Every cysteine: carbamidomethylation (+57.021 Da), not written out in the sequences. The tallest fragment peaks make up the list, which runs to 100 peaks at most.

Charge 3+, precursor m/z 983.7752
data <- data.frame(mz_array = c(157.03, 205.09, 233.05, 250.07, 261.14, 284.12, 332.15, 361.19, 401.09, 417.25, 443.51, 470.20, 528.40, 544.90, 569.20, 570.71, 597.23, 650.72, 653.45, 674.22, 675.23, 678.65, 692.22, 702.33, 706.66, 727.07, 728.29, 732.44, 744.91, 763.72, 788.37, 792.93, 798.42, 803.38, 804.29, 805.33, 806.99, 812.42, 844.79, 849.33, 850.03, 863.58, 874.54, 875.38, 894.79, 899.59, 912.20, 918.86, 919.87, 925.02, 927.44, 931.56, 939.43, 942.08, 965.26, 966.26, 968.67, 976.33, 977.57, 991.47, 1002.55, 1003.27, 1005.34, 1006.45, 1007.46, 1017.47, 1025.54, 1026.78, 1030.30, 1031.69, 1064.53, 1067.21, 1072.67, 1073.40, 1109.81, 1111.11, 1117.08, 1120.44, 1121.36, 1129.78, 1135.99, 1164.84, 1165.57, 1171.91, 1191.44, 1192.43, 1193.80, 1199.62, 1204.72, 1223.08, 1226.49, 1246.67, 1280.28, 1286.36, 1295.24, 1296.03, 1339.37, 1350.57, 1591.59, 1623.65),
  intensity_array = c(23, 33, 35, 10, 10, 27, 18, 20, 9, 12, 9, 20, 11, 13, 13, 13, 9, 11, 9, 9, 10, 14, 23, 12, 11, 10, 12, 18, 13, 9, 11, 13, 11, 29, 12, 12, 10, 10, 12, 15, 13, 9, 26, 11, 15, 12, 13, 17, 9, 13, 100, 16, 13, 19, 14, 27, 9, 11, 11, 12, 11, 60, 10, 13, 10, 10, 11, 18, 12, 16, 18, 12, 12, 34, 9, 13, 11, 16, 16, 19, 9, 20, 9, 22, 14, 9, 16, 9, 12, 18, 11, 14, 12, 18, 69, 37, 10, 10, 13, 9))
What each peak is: y2 +HK 284.12, y4 +AD 470.20, y5 +V 569.20, y6 +Y 732.44, y7 +A 803.38, y8 +A 874.54, y9 +M 1005.34, y10 +D 1120.44, y15 1623.65, y15^2 812.42, y18^2 +NED 991.47, y19^2 +Y 1073.40, y20^2 +I 1129.78, y22^2 +YA 1246.67, y23^2 +P 1295.24, b2 +TM 233.05, b3 +Q 361.19, b6 +PYA 692.22, b6-NH3 675.23, b7-NH3 788.37, a2 205.09, y11 or b21^2 1191.44, y7 13C 804.29, y8 13C 875.38
Hits:
#1 TMQPYAIYNEDGLDFADMAAYVADHK (prob. 0.99)
PTMs: none
Calculated mass: 2948.2997 Da
Error: +1.4 ppm
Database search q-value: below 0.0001
Neutral mass: 2948.304 Da
Order taken from the database: T1-M2, Y5-A6, N9-D11, G12-A16, A23-D24, H25-K26

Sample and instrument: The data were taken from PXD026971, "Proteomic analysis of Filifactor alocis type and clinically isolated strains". Species of origin: Filifactor alocis. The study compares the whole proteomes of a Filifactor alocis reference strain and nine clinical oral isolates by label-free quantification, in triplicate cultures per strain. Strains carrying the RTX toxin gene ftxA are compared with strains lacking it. Sample details: material: cells; medium: fastidious anaerobe agar; time: 3 days; extract: tryptic digest (PreOmics iST). Digestion enzyme: trypsin. MS instrument: Orbitrap Fusion | fragmentation: HCD. The fragment scans are low resolution (about ±0.5 m/z).